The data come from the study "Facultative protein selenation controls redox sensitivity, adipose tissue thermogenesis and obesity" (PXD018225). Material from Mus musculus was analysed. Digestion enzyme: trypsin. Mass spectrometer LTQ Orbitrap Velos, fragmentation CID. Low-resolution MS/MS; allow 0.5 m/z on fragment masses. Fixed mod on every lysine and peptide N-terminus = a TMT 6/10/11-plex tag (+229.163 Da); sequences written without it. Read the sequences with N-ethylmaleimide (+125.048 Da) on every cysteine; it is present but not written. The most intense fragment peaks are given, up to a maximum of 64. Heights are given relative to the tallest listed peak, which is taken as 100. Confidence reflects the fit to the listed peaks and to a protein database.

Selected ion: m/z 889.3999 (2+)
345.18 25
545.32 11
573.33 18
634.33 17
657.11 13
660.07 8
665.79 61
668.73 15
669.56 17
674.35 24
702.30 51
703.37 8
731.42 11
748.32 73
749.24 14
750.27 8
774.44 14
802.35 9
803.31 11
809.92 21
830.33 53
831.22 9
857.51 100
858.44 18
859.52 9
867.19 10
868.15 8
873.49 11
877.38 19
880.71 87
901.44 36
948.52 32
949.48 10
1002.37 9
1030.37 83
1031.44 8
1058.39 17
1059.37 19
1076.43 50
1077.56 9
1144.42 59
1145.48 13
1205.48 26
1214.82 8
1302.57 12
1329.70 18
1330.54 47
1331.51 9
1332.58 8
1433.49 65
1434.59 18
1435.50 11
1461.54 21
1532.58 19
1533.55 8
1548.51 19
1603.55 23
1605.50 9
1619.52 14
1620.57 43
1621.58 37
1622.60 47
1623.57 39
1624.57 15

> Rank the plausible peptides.
DCEQAENWMAAR (99%)

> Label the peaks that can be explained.
345.18 b1+, 545.32 a2+, 573.33 b2+, 634.33 y5+, 674.35 a3+, 702.30 b3+, 703.37 b3+ 13C, 748.32 y6+, 749.24 y6+ 13C, 802.35 a4+, 830.33 b4+, 831.22 b4+ 13C, 877.38 y7+, 880.71 precursor-H2O++, 901.44 b5+, 948.52 y8+, 949.48 y8+ 13C, 1002.37 a6+, 1030.37 b6+, 1031.44 b6+ 13C, 1076.43 y9+, 1077.56 y9+ 13C, 1144.42 b7+, 1145.48 b7+ 13C, 1205.48 y10+, 1302.57 a8+, 1330.54 b8+, 1331.51 b8+ 13C, 1433.49 y11+, 1434.59 y11+ 13C, 1461.54 b9+, 1532.58 b10+, 1533.55 b10+ 13C, 1603.55 b11+